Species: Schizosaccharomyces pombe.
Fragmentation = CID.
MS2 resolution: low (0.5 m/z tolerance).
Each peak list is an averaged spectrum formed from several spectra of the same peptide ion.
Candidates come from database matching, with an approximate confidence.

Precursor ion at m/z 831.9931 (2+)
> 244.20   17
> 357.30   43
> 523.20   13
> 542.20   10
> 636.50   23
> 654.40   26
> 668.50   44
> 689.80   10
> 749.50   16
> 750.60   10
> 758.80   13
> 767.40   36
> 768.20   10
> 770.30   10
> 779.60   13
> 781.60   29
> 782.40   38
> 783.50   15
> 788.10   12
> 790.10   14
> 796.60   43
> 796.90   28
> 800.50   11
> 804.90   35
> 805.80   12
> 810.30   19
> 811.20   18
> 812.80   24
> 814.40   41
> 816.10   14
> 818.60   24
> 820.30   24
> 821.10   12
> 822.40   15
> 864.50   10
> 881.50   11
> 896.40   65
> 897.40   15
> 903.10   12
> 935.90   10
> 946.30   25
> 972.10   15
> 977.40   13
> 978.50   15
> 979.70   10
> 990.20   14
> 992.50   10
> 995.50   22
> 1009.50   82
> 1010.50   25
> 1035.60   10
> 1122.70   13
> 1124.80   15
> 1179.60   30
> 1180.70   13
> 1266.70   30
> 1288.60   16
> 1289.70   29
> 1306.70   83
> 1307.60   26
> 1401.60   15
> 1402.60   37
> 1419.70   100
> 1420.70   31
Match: GLLLSGIINNPDVLPK
Conf.: 99%
Mods: none | Formula: C76H131N19O22 | Bonds covered: 9 of 15 | Residues whose order the peaks leave open: G1-L4, P11-V13, P15-K16
Assignments:
- b14, 1419.70
- b13, 1306.70
- y9, 1009.50
- y8, 896.40
- y6, 668.50
- y3, 357.30
- y7, 782.40
- b8, 767.40
- b14 iso1, 1420.70
- y11, 1179.60
- y12, 1266.70
- b13-NH3, 1289.70
- b13 iso1, 1307.60
- b7, 654.40
- y9 iso1, 1010.50
- b10, 995.50
- y2, 244.20
- b13-H2O, 1288.60
- b8-H2O, 749.50
- y8 iso1, 897.40
- y7 iso1, 783.50
- b10-NH3, 978.50
- y10, 1122.70
- b6-H2O, 523.20
- y11 iso1, 1180.70
- b9, 881.50
- y9-NH3, 992.50
- b9-NH3, 864.50
- b8-H2O iso1, 750.60